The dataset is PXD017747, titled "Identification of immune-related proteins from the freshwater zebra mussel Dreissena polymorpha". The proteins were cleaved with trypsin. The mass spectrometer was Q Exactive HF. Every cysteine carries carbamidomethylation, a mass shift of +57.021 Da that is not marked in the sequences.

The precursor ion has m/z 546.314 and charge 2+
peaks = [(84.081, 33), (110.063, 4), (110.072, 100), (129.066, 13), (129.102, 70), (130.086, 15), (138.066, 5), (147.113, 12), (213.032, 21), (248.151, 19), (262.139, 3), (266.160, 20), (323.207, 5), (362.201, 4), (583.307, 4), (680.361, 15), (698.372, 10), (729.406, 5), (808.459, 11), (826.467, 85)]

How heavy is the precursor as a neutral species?
Result 1090.613 Da; calc: (m/z − 1.00728) × 2.

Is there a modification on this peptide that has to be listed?
Negative.

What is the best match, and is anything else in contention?
HKPPKLEDK, 99%

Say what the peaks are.
- 110.072: immonium H
- 826.467: y7
- 129.102: y1-H2O
- 84.081: immonium K-NH3
- 266.160: b2
- 248.151: b2-H2O
- 130.086: y1-NH3
- 680.361: internal PPKLED
- 147.113: y1
- 808.459: y7-H2O
- 323.207: internal KPP
- 729.406: y6
- 583.307: internal PKLED
- 262.139: y2